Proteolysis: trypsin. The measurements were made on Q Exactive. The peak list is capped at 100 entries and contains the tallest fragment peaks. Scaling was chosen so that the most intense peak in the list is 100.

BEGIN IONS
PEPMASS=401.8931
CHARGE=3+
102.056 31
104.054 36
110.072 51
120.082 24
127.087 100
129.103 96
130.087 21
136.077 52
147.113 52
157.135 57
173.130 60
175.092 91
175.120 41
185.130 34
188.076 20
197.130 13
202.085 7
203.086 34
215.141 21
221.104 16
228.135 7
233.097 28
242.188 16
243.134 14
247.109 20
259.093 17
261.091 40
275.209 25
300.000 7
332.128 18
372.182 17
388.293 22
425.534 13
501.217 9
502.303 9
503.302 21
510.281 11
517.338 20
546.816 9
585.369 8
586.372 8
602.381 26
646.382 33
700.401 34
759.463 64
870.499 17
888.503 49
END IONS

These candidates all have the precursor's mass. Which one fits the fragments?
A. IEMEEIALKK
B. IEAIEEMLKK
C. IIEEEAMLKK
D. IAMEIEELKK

D, i.e. IAMEIEELKK.

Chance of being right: 0.99
Peak annotations:
imm. E	102.06
imm. M	104.05
y1-H2O	129.10
y1-NH3	130.09
y1	147.11
a2	157.14
b2	185.13
y2	275.21
int. AME	332.13
y3	388.29
y8++	510.28
y4	517.34
y5	646.38
y6	759.46
y7-H2O	870.50
y7	888.50